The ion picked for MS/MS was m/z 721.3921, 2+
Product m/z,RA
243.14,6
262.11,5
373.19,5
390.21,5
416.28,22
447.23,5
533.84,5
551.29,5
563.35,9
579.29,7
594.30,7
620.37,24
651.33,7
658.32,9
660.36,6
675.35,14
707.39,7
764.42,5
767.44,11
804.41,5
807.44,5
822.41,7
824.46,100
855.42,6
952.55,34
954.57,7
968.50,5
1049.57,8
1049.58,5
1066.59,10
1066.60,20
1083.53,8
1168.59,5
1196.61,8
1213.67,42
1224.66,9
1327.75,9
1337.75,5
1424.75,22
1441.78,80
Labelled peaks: 824.46 = y8, 1441.78 = precursor, 1213.67 = y11, 952.55 = y9, 620.37 = y6, 416.28 = y4, 1066.60 = y10, 675.35 = b6, 767.44 = y7, 563.35 = y5, 658.32 = b6-NH3, 1083.53 = b10, 1196.61 = b11, 822.41 = b7, 243.14 = int. NK, 807.44 = y8-NH3, 1049.58 = y10-NH3, 390.21 = int. FNK, 447.23 = int. FNKG
Rank 1: DIFNKGFGFGLVK - 0.99
Modifications: none
Error: -4.8 ppm
Measured neutral mass: 1440.770 Da
Order not shown by the fragments: D1-I2, V12-K13

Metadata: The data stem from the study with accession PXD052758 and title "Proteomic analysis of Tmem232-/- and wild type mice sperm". Organism: Mus musculus. Recorded for this sample: material: sperm from caudal epididymis; time: 8 weeks old; multiplexed genotypes: Tmem232 knockout and wild type. Proteins were digested with trypsin. Analysis was carried out on timsTOF Pro. Fragments with a clear isotope pattern were recalculated as singly charged ions.